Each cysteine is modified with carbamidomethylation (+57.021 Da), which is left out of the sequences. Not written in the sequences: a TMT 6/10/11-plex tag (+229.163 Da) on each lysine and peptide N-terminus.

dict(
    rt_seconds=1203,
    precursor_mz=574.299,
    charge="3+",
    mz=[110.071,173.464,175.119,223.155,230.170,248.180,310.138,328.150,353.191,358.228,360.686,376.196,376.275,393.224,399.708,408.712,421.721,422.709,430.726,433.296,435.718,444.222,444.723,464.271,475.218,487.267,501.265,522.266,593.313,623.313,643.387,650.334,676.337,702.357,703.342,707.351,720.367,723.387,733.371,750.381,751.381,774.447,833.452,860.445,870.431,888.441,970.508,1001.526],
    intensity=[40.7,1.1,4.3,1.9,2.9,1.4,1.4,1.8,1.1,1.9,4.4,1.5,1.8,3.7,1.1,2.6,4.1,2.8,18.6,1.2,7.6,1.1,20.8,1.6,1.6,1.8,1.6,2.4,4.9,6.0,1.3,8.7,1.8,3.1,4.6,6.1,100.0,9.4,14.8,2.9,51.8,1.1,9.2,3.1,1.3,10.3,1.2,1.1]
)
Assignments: 110.071: immonium H, 175.119: y1, 230.170: intact tag, 310.138: internal PTE-H2O, 328.150: internal PTE, 360.686: y6²⁺, 376.196: y3-NH3, 393.224: y3, 408.712: y7-NH3²⁺, 435.718: b6-H2O²⁺, 444.723: b6²⁺, 464.271: b2, 475.218: internal PTEF, 501.265: b7²⁺, 522.266: y4, 593.313: b3, 623.313: y5, 650.334: b4, 702.357: y6-H2O, 703.342: y6-NH3, 720.367: y6, 723.387: a5, 733.371: b5-H2O, 751.381: b5, 833.452: y7, 860.445: a6, 870.431: b6-H2O, 888.441: b6, 970.508: y8, 1001.526: b7
Plausible peptides:
  SFEGTHIPTEFAR	99%
Modifications: only the fixed ones | Bond coverage: 10 of 12 | Protein match: Mitochondrial import inner membrane translocase subunit TIM50 (CTHT_0074700, G0SI68) | Protein positions: 386-398 | Protein's organism: Chaetomium thermophilum | Neutral mass: 1719.875 Da | Order taken from the database: S1-F2, F11-A12

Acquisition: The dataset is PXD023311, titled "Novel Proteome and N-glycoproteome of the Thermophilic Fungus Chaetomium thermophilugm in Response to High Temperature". Sample from Thermochaetoides thermophila. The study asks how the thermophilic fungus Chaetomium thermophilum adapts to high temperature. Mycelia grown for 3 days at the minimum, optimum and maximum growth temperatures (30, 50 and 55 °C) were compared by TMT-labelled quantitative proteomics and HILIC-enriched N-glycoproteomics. Sample details: strain: CGMCC 3.17990; material: mycelium; medium: CCM medium; time: 3 days growth; temperature: 30, 50 and 55 °C mixed in one TMT set; fraction: 1. Enzyme: trypsin. Precursors were fragmented using HCD; instrument: Q Exactive Plus.